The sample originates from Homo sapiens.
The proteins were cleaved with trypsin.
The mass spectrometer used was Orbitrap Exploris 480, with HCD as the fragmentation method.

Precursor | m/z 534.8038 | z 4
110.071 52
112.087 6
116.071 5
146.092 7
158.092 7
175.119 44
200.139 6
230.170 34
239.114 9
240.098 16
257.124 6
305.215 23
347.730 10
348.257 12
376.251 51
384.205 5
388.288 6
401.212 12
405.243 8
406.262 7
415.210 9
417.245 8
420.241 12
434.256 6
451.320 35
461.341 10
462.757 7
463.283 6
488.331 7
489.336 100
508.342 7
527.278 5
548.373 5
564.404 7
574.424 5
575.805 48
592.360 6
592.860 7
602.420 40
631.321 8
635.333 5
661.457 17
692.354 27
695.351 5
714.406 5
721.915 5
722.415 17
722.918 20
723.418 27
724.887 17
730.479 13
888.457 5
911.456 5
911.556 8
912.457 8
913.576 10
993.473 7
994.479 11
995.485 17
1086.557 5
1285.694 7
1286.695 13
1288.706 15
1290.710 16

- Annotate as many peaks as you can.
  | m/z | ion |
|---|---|
| 175.119 | y1+ |
| 347.730 | y3++ |
| 405.243 | y4++ |
| 462.757 | y5++ |
| 527.278 | y6++ |
| 575.805 | y7++ |
| 384.205 | y7+++ |
| 376.251 | b1+ |
| 489.336 | b2+ |
| 602.420 | b3+ |
| 730.479 | b4+ |
| 158.092 | y1-NH3+ |
| 631.321 | y8-NH3++ |
| 695.351 | y9-NH3++ |
| 348.257 | a1+ |
| 461.341 | a2+ |
| 574.424 | a3+ |
| 257.124 | QQ internal |
| 112.087 | R-NH3 immonium |
| 305.215 | cleaved tag |

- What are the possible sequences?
  (+304.21)-ALLQQQPEDDSK(+304.21)R 0.99

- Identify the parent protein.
  Signal recognition particle subunit SRP68 (SRP68, Q9UHB9), residues 405 to 417.

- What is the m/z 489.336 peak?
  m/z 489.336: b2+, the first 2 residues (AL), charge 1+.

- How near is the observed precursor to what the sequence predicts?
  Since the calculated m/z is 534.8031, the error works out to +1.4 ppm.

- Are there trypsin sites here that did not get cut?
  Yes; the enzyme missed 1, after K12.